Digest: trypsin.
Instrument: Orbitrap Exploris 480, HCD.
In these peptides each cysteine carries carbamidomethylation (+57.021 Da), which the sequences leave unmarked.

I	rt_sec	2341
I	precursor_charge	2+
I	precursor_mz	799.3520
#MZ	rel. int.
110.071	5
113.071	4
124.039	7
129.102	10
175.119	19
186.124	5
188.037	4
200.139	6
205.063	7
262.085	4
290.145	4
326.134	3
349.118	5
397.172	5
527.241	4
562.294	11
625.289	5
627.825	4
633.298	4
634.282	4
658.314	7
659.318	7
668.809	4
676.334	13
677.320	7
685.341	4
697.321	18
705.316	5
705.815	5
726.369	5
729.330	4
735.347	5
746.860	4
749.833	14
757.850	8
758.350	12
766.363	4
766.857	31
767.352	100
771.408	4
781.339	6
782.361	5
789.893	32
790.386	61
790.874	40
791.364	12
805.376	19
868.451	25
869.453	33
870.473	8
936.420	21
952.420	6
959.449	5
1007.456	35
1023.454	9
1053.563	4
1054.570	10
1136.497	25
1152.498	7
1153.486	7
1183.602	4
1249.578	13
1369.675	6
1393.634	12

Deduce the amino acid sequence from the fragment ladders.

A neutral mass of 1596.689 Da follows from the precursor at m/z 799.3520 with charge 2+.

From the C-terminus, the y series, with water plus one proton (19.018) as its origin:
y1 175.119: +156.101 = R
y2 290.145: +115.026 = D
y ion 562.294: +272.149 = an unassigned stretch
y ion 676.334: +114.040 = N
y ion 805.376: +129.042 = E
y ion 936.420: +131.044 = M
y ion 1007.456: +71.036 = A
y ion 1136.497: +129.041 = E
y ion 1249.578: +113.081 = L/I
y ion 1393.634: +144.056 = possibly G + S
Between the last y ion and the whole peptide (MH+): 204.06 = possibly G + M(+15.99)

Stepping through the b ions from the N-terminus, beginning from a proton (1.007):
b2 205.063: +204.056 = possibly G + M(+15.99)
b3 262.085: +57.022 = G
b4 349.118: +87.033 = S

Sequence with mass gaps: (204.056 Da)GSLEAMEN(272.149 Da)DR. I and L are not distinguished.

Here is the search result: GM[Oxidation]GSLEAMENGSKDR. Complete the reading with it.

The gap of 204.056 is GM[Oxidation], calculated 204.057.
The gap of 272.149 is GSK, calculated 272.148.
Calculated mass 1596.687 Da; observed 1596.689 Da.

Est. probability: 99%
Identified fragments:
175.119: y1
205.063: b2
262.085: b3
290.145: y2
349.118: b4
527.241: b6-64
562.294: y5
625.289: y11^2
668.809: y12^2
676.334: y6
697.321: y13^2
767.352: precursor-64^2
805.376: y7
936.420: y8
1007.456: y9
1136.497: y10
1249.578: y11
1393.634: y13